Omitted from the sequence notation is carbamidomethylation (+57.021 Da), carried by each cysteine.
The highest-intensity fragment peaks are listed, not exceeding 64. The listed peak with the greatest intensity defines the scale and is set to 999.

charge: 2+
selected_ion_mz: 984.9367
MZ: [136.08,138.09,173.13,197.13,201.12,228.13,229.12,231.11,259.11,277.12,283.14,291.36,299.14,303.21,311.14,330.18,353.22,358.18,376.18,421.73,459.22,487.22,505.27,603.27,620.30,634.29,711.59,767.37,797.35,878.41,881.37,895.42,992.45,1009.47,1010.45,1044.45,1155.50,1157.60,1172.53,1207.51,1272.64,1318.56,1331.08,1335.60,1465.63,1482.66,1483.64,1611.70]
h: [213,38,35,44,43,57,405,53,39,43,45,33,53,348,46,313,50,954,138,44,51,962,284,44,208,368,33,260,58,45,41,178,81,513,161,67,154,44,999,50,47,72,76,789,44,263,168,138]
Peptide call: [-17.0265]-QFVEFYYNQFDSDRK
ID confidence: probable, 90%
Modified residues: cyclisation to pyroglutamate on the N-terminus; Theoretical neutral mass: 1967.8690 Da; Error: -5.2 ppm; Bonds covered: 11 of 14; Source protein: Nuclear transport factor 2 (BJF96_g87, A0A2J8CQF1); Species: Verticillium dahliae; Neutral mass: 1967.859 Da
Fragment annotation:
| m/z | ion |
|---|---|
| 136.08 | immonium Y |
| 201.12 | VE-CO internal |
| 229.12 | VE internal |
| 231.11 | a2 |
| 259.11 | b2 |
| 277.12 | EF internal |
| 283.14 | FY-CO internal |
| 303.21 | y2 |
| 311.14 | FY internal |
| 330.18 | a3 |
| 358.18 | b3 |
| 376.18 | FVE internal |
| 459.22 | a4 |
| 487.22 | b4 |
| 505.27 | y4 |
| 603.27 | y5-NH3 |
| 620.30 | y5 |
| 634.29 | b5 |
| 767.37 | y6 |
| 797.35 | b6 |
| 878.41 | y7-NH3 |
| 895.42 | y7 |
| 992.45 | y8-NH3 |
| 1009.47 | y8 |
| 1155.50 | y9-NH3 |
| 1172.53 | y9 |
| 1318.56 | y10-NH3 |
| 1335.60 | y10 |
| 1465.63 | y11-NH3 |
| 1482.66 | y11 |
| 1611.70 | y12 |

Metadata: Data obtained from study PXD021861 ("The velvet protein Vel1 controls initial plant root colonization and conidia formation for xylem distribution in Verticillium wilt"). Organism: Verticillium dahliae JR2. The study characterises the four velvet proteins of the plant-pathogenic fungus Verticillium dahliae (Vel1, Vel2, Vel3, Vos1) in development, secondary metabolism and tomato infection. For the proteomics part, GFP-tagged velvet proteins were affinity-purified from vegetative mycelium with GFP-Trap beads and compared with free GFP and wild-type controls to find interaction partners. Sample conditions: strain: JR2; material: mycelium; medium: potato dextrose medium; time: 72 h growth; extract: GFP-Trap affinity pull-down. The proteins were cleaved with trypsin. Which instrument? Q Exactive HF. Note that fragments of known charge are reported as if singly charged.